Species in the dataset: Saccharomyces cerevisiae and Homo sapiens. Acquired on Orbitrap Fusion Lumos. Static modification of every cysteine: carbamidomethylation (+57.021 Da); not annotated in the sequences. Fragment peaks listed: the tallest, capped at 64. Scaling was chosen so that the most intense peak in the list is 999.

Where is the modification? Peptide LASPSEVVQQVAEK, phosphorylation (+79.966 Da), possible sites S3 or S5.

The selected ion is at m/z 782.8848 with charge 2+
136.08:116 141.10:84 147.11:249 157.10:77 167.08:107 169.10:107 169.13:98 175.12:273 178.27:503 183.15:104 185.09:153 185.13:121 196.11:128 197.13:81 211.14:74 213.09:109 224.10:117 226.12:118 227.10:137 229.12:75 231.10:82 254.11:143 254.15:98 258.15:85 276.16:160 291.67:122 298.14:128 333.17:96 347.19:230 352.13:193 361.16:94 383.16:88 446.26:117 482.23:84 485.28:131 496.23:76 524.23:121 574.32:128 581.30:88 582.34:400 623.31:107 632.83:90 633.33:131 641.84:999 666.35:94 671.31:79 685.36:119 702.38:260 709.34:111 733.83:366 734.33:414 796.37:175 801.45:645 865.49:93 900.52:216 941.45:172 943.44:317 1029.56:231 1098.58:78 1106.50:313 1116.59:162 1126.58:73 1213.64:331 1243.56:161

The site that agrees with b3+ at 352.13, y10+ at 1116.59 and y11+ at 1213.64 is S3 and not S5. The modification resides on S3; written in full, LAS(ph)PSEVVQQVAEK.

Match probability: 0.99
Peak identities: 147.11 = y1+; 157.10 = PS-CO internal; 167.08 = PS-H2O internal; 185.09 = PS internal; 185.13 = b2+; 229.12 = EV internal; 254.15 = b3-H3PO4+; 258.15 = y2-H2O+; 276.16 = y2+; 347.19 = y3+; 352.13 = b3+; 446.26 = y4+; 574.32 = y5+; 641.84 = y12-H3PO4++; 666.35 = b7-H3PO4+; 702.38 = y6+; 801.45 = y7+; 900.52 = y8+; 1029.56 = y9+; 1098.58 = y10-H2O+; 1116.59 = y10+; 1213.64 = y11+